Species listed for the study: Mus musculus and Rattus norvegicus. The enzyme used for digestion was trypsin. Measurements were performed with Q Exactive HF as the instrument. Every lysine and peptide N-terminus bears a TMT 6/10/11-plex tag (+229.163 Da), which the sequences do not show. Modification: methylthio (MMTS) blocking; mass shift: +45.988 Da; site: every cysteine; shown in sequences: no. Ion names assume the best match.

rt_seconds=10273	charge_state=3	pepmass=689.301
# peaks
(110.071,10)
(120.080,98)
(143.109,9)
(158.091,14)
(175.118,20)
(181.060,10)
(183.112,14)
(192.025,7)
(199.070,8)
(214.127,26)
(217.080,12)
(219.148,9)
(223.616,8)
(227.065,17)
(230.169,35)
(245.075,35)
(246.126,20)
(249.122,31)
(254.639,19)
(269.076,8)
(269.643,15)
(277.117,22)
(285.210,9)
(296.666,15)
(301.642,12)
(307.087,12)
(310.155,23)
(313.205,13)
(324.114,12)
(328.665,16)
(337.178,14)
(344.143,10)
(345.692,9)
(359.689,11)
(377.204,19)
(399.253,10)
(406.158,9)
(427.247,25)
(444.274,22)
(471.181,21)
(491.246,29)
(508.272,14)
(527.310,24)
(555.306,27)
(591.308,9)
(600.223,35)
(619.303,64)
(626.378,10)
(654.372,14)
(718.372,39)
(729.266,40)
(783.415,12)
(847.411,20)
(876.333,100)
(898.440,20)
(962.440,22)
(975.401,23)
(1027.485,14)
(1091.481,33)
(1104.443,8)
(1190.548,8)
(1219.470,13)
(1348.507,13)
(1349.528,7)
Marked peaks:
175.118,y1 +R
324.114,y2 +C
471.181,y3 +F
600.223,y4 +E
729.266,y5 +E
876.333,y6 +F
975.401,y7 +V
1104.443,y8 +E
1219.470,y9 +D
1348.507,y10 +E
377.204,b1 +M(+15.99)
491.246,b2 +N
619.303,b3 +Q
718.372,b4 +V
847.411,b5 +E
962.440,b6 +D
1091.481,b7 +E
1190.548,b8 +V
158.091,y1-NH3
307.087,y2-NH3
427.247,b2-CH4SO
555.306,b3-CH4SO
654.372,b4-CH4SO
783.415,b5-CH4SO
898.440,b6-CH4SO
1027.485,b7-CH4SO
591.308,a3
217.080,int(ED-CO)
227.065,int(ED-H2O)
245.075,int(ED)
249.122,int(FE-CO)
277.117,int(FE)
344.143,int(VED)
406.158,int(FEE)
120.080,Imm-F
230.169,cleaved tag
Match: M(+15.99)NQVEDEVFEEFCR
Reliability: 0.99
Other candidates: none found
Molecular formula: C84[13C]4H133N20[15N]O30S3 | Monoisotopic mass: 2064.8794 Da | Explained intensity: 71% | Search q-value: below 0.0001 | Measured neutral mass: 2064.881 Da